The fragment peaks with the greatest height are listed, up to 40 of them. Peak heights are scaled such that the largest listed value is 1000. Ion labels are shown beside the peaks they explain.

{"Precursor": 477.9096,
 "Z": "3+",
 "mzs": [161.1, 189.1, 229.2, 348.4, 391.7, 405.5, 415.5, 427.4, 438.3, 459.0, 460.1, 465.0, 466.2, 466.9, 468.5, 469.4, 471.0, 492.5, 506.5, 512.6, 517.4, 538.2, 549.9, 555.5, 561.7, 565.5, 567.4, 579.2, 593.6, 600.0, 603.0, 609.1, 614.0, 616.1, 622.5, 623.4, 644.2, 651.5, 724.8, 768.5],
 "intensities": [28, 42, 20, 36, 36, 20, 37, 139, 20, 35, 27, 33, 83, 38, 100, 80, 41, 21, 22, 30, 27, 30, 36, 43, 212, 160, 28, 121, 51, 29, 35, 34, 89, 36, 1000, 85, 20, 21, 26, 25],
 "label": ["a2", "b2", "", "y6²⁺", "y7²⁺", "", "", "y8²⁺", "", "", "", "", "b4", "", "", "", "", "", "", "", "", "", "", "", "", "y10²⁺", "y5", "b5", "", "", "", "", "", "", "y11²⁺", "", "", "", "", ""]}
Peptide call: GMNYLASQGVVHR
Match confidence: confident, 99%
Mods: none
Chemical formula: C61H98N20O18S
Precursor error: -1.3 ppm
Share of listed intensity explained: 56%
Cleavages seen: 7 of 12
Precursor neutral mass: 1430.707 Da
Stretches of unproven order: G1-M2, G9-R13

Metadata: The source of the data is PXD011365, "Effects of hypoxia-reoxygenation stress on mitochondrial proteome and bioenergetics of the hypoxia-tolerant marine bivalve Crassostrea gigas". The sample was taken from Magallana gigas. Sample details: material: gill mitochondria; extract: phosphoprotein-enriched mitochondrial proteins. Enzyme: trypsin. Fragment masses are of low resolution, good to about 0.5 m/z.